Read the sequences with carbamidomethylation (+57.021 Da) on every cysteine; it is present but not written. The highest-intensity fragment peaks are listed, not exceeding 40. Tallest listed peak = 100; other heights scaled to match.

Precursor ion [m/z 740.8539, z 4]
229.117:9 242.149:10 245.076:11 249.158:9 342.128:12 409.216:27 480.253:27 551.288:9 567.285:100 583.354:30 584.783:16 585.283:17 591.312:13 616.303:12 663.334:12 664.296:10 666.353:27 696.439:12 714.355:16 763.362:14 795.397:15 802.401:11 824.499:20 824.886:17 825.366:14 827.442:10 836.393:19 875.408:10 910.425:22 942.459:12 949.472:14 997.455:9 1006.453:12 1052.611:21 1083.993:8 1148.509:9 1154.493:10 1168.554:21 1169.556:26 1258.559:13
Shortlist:
- DKSFIMNIFDTPGHVNFSDEVSAAYR - almost certain, 99%
Mods: none
Explained intensity: 50%
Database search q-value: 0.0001
Protein match: Tr-type G domain-containing protein (TRIADDRAFT_22861, B3RQS2)
Protein positions: 195-220
Precursor neutral mass: 2959.386 Da
Assigned peaks:
229.117,int EV
245.076,int DE
409.216,y(3)
480.253,y(4)
567.285,y(5)
591.312,b(5)
666.353,y(6)
795.397,y(7)
824.886,y(15)(2+)
836.393,b(7)
875.408,y(16)(2+)
910.425,y(8)
949.472,b(8)
997.455,y(9)
1006.453,y(18)(2+)
1258.559,y(11)

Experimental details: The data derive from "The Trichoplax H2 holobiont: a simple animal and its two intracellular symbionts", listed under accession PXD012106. The sample was prepared from Trichoplax sp. H2. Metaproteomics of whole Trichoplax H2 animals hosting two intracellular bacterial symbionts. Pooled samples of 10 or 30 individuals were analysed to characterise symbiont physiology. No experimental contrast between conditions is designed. Experimental condition: material: whole animals. Cleaved with trypsin. Fragmentation was carried out by HCD, with Q Exactive as the instrument.